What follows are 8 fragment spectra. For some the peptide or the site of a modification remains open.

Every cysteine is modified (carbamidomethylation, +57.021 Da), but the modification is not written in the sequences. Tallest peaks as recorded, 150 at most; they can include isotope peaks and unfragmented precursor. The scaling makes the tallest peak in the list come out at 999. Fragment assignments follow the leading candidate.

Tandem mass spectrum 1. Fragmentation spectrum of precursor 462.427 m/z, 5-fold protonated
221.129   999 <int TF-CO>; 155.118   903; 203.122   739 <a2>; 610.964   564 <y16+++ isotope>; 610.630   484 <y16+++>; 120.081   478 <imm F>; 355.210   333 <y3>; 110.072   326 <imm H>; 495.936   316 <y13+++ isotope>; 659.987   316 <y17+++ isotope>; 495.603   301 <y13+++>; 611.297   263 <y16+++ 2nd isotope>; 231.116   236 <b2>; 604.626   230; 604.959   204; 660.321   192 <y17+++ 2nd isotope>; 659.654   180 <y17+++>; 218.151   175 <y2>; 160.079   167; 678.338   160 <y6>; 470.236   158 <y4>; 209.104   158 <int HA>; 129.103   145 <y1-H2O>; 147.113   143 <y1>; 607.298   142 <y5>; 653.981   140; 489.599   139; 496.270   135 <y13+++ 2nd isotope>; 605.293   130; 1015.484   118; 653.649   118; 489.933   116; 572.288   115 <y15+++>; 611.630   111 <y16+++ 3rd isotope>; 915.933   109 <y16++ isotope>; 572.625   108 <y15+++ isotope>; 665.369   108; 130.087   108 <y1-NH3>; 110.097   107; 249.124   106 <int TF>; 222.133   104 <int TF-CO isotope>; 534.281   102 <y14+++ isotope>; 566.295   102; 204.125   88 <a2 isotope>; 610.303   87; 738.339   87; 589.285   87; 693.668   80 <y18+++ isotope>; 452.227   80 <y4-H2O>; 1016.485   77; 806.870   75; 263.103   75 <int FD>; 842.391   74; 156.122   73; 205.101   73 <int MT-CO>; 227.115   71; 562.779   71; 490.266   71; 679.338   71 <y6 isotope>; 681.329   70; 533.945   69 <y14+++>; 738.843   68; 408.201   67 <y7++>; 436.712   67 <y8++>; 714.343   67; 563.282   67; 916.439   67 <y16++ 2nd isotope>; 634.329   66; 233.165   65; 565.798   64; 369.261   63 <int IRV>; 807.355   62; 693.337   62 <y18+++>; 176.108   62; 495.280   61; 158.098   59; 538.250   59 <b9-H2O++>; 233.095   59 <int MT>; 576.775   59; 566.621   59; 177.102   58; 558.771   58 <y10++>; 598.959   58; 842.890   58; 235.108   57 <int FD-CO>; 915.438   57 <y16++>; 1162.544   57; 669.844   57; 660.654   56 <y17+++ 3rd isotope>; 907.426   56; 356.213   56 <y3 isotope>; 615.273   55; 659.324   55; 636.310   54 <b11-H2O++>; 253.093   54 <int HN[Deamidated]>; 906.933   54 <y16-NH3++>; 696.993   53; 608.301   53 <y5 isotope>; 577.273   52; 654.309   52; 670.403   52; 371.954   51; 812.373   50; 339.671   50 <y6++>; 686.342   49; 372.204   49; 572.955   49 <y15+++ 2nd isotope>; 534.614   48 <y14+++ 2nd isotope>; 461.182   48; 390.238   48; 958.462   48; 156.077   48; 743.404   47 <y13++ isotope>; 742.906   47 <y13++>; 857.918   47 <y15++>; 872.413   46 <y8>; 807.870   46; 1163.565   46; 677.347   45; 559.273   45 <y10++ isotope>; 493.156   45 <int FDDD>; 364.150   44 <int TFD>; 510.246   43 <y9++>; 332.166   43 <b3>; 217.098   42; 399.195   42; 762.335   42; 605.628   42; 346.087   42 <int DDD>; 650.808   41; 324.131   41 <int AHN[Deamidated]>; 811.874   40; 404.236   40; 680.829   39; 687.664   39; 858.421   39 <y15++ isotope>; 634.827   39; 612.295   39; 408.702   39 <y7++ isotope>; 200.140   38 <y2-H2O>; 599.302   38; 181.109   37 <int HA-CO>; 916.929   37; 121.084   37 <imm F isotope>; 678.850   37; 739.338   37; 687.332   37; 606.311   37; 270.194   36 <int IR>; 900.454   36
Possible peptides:
1. VMTFDDDIRVPFGHAHN[Deamidated]HAK - very high, 99%
Theoretical neutral mass: 2307.0855 Da | Species: Homo sapiens

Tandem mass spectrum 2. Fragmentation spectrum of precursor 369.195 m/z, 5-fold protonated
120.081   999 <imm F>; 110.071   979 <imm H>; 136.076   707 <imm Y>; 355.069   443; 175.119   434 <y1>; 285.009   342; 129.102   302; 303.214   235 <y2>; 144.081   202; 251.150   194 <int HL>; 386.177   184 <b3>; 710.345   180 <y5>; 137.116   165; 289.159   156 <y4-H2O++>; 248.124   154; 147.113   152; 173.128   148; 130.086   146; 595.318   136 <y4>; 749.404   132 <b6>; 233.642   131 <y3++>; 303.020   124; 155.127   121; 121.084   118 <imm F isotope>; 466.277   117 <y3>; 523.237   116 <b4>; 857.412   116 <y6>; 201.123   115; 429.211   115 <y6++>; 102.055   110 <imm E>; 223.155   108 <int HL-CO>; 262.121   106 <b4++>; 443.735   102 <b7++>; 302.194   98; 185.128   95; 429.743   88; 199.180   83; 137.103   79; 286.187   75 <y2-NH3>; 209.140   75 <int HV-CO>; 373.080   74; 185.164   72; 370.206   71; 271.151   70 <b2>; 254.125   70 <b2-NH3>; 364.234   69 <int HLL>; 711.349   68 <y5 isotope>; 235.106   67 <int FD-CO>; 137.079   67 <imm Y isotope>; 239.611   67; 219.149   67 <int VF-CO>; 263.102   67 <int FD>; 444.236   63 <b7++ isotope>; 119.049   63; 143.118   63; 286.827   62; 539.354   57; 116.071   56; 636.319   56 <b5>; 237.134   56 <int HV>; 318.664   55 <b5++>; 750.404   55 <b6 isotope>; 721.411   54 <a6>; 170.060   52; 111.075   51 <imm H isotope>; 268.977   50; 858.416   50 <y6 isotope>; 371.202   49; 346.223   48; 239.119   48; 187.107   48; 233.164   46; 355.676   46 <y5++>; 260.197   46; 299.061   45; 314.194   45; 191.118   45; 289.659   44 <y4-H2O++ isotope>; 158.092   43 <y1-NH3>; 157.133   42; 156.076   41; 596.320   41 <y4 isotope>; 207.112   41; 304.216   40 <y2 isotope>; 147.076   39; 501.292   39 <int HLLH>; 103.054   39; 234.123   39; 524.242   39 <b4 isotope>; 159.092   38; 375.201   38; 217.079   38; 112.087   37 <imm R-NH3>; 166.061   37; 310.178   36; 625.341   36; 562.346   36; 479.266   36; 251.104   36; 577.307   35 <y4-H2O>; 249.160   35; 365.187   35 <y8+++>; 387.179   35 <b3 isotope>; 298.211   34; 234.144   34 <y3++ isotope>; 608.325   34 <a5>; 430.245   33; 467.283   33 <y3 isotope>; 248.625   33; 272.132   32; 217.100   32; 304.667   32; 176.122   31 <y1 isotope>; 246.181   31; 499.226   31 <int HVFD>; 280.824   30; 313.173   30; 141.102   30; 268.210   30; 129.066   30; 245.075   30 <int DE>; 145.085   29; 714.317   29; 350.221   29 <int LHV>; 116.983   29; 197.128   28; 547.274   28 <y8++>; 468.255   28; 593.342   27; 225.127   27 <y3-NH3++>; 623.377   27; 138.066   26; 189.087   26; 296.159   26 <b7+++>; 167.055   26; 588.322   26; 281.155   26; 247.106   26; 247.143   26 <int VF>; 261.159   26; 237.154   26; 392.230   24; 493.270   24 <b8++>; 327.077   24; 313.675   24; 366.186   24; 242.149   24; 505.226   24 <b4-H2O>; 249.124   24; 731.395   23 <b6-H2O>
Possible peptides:
1. NRN[Deamidated]HLLHVFDEYKR - moderate, 80%
2. N[Deamidated]RNHLLHVFDEYKR - very low, 20%
The fragments leave the site open.
Species: Homo sapiens

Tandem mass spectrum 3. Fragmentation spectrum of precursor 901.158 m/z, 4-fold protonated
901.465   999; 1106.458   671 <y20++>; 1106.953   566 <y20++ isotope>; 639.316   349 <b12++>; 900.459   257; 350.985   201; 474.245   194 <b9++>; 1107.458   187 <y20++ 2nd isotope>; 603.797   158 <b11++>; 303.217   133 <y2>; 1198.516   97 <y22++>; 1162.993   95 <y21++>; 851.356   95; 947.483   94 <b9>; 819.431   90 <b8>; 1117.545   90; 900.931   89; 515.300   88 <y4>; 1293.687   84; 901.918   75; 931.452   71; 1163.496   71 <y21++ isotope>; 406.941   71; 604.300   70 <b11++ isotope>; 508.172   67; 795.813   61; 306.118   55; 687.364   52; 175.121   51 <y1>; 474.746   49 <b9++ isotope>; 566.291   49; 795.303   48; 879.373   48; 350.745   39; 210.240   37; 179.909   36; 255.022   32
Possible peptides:
1. M[Oxidation]LPHAPGVQMQAIPEDAVHEDSGDEDGEDPDKR - high, 90%
Theoretical neutral mass: 3600.5733 Da | Species: Homo sapiens

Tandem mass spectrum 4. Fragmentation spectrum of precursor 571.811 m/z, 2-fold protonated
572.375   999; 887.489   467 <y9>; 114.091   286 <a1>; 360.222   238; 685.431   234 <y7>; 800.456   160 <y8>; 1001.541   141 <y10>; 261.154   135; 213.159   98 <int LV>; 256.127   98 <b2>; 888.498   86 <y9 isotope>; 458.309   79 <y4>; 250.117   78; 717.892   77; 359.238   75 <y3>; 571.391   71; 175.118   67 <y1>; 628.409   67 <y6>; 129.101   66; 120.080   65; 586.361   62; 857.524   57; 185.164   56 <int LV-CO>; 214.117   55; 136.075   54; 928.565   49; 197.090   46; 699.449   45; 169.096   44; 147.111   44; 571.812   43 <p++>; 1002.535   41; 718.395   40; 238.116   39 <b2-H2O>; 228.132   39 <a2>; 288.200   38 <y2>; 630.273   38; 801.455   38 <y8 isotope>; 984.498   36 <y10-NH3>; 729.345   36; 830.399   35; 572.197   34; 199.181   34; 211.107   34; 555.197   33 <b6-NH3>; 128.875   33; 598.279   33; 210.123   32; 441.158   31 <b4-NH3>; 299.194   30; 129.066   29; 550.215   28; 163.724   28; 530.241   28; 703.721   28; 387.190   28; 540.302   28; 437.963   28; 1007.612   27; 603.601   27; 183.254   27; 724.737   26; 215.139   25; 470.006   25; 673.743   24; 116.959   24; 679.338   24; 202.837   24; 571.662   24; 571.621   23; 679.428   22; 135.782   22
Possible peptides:
1. [Acetyl]-VNSDGGLVALR - very high, 99%
Theoretical neutral mass: 1141.6091 Da | Species: Homo sapiens

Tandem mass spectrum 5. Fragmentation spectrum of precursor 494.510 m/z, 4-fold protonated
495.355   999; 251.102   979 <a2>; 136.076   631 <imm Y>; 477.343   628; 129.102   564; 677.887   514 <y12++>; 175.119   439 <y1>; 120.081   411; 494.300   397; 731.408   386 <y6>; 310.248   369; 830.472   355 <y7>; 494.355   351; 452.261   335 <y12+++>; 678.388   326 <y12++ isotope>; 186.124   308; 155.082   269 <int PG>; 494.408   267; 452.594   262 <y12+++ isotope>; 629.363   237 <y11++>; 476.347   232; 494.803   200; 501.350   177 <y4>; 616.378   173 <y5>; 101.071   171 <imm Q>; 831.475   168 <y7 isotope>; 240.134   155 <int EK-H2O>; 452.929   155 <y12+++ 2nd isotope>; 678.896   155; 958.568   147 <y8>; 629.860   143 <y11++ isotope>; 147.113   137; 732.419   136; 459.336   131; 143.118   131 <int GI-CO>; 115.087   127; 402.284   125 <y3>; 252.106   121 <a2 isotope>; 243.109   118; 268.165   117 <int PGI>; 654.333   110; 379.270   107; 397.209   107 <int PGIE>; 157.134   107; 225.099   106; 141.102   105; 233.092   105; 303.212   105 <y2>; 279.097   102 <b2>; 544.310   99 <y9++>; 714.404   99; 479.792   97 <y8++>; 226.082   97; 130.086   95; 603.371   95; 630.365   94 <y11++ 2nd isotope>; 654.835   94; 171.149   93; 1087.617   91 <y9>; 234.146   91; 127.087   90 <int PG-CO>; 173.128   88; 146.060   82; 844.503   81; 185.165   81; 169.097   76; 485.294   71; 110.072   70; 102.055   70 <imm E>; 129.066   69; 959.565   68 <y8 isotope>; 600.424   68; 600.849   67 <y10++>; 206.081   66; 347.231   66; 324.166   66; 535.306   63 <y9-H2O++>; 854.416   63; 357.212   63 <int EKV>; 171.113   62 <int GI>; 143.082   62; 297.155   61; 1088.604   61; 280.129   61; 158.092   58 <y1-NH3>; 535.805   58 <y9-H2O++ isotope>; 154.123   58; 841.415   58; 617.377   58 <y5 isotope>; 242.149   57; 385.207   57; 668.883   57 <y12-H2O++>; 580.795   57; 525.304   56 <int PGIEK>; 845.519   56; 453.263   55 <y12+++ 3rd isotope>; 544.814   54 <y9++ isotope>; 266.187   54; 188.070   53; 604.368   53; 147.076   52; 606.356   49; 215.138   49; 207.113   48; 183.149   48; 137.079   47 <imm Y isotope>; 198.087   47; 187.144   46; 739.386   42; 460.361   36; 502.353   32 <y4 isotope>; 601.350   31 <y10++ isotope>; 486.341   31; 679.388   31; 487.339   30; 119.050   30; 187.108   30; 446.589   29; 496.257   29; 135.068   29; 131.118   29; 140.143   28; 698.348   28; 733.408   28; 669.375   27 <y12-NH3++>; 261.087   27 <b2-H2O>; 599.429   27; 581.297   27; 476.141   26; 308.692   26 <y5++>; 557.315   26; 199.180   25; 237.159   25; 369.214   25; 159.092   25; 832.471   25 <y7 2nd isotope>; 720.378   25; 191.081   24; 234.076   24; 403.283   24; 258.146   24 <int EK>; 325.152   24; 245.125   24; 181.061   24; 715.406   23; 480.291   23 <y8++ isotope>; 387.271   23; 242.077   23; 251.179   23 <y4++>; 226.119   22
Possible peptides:
1. DYQN[Deamidated]VPGIEKVDDVVKR - low, 60%
2. DYQ[Deamidated]NVPGIEKVDDVVKR - very low, 35%
The fragments leave the site open.
Species: Homo sapiens

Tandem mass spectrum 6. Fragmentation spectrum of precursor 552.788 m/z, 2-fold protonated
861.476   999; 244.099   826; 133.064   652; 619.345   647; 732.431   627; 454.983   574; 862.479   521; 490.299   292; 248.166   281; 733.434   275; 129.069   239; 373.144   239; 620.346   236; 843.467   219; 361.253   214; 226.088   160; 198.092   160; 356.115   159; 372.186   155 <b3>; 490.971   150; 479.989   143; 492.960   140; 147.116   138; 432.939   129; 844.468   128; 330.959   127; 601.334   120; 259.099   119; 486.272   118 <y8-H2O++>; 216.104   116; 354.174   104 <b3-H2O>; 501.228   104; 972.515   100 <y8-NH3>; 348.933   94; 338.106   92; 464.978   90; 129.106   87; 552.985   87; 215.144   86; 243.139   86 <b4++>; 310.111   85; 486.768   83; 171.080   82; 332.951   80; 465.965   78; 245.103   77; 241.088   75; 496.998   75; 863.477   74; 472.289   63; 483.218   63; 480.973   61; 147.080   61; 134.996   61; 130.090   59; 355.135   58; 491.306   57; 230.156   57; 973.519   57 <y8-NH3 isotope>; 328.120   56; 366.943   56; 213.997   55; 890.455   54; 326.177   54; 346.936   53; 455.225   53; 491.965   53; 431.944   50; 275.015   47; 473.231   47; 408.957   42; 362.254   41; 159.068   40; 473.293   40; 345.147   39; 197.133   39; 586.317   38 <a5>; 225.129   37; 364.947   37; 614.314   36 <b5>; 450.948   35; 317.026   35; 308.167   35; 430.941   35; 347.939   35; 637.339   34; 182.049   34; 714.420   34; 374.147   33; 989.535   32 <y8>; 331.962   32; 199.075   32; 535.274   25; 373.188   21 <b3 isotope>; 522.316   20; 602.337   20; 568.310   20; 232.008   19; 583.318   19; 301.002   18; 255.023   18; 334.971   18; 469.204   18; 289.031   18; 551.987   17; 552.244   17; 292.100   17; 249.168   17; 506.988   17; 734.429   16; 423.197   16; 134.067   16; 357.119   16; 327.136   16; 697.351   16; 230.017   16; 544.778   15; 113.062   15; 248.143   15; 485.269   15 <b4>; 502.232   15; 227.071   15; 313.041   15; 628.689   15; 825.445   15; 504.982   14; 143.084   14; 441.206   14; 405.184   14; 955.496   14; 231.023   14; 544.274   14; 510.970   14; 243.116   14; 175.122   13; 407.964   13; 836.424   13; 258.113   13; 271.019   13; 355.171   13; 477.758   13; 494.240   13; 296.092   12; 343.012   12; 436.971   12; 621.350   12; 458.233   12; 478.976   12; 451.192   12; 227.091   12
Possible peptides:
1. NKEIEELTK selected as M+1 - low, 50%
2. none of these - low, 50%

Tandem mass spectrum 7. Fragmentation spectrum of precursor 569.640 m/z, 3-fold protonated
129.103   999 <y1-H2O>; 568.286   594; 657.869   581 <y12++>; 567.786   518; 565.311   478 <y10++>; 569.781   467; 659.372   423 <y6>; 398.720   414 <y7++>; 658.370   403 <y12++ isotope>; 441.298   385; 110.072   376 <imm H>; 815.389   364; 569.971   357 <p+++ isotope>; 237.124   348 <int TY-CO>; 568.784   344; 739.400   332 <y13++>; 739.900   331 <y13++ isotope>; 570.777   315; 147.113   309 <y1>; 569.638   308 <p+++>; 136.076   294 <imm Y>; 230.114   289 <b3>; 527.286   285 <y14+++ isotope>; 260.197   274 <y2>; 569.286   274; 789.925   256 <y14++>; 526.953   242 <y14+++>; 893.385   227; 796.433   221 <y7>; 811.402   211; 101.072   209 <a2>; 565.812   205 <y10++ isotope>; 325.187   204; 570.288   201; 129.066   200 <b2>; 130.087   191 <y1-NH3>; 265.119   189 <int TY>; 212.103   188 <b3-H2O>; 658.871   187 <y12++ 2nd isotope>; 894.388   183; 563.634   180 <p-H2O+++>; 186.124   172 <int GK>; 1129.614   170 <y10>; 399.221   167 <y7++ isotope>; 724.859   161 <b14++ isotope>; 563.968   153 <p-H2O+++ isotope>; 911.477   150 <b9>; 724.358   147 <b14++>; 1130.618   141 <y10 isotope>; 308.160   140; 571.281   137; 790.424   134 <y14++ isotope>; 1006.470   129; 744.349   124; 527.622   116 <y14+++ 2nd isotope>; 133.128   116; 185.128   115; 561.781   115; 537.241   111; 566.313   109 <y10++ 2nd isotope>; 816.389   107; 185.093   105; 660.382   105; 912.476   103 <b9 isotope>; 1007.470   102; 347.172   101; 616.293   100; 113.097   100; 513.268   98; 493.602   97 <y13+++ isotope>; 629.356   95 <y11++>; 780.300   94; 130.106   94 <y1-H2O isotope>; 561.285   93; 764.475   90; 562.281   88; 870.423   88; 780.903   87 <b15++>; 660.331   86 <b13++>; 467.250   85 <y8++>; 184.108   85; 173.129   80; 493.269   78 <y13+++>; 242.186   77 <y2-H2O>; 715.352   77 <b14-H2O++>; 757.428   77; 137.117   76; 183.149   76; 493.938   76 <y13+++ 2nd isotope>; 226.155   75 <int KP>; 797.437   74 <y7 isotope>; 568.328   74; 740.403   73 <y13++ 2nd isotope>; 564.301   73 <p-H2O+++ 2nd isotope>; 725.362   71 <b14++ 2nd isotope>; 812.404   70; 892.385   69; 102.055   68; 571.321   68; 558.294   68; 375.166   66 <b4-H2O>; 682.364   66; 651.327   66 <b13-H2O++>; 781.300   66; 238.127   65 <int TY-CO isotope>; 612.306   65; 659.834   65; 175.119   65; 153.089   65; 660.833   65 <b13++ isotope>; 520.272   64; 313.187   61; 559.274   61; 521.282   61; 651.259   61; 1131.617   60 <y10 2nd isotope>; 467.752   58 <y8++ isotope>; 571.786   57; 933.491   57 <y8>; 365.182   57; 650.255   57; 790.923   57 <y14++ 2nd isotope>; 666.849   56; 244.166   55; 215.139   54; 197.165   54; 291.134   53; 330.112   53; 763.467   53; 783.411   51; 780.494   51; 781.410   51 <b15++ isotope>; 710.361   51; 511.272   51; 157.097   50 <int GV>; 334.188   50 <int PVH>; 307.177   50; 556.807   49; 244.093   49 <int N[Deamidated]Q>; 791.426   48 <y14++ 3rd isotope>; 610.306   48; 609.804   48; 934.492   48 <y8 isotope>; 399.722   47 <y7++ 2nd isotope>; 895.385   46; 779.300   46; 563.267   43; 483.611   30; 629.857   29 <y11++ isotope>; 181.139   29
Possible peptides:
1. GATYGKPVHHGVN[Deamidated]QLK - low, 50%
2. GATYGKPVHHGVNQ[Deamidated]LK - low, 45%
The fragments leave the site open.
Species: Homo sapiens

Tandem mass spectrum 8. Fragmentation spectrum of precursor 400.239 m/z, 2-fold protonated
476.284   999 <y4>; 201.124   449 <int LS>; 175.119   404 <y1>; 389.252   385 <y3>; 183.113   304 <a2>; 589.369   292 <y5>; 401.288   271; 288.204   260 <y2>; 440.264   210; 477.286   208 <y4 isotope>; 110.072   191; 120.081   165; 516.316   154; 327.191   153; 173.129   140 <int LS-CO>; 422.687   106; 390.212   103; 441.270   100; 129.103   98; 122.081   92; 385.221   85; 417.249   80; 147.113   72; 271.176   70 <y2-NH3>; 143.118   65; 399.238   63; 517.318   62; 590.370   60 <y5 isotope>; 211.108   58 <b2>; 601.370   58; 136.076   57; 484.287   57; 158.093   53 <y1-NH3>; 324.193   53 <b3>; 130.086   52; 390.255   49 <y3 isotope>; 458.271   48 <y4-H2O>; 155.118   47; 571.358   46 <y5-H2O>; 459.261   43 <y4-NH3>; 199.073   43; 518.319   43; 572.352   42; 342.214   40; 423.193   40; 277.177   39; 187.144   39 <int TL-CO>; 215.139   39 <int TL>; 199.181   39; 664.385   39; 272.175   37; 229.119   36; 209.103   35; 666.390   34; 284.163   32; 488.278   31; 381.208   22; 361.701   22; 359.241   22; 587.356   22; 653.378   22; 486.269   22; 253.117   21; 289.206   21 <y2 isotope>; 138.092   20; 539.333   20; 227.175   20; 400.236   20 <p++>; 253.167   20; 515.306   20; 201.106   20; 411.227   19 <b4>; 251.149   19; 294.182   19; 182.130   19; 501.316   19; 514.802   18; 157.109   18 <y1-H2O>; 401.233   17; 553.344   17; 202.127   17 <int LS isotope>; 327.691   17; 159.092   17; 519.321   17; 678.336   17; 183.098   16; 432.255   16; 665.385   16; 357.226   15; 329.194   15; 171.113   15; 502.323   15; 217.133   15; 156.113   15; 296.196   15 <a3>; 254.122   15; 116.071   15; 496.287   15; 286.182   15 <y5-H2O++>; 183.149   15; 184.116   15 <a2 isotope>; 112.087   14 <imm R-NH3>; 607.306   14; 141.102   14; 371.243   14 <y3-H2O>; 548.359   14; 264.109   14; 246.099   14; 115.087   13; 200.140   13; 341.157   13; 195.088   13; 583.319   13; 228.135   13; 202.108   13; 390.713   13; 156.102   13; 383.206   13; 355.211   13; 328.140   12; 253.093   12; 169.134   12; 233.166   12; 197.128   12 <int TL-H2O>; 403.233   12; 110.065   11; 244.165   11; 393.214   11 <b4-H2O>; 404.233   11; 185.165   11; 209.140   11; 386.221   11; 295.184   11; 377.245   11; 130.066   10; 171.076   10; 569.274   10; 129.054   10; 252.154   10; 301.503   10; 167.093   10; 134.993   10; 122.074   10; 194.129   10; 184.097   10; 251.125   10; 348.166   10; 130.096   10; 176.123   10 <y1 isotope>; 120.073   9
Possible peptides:
1. [Gln->pyro-Glu]-QVLSTLR - very high, 99%
Theoretical neutral mass: 798.4600 Da | Species: Homo sapiens

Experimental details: The material is from Homo sapiens. Protease for the digest: trypsin. Frag. method: HCD.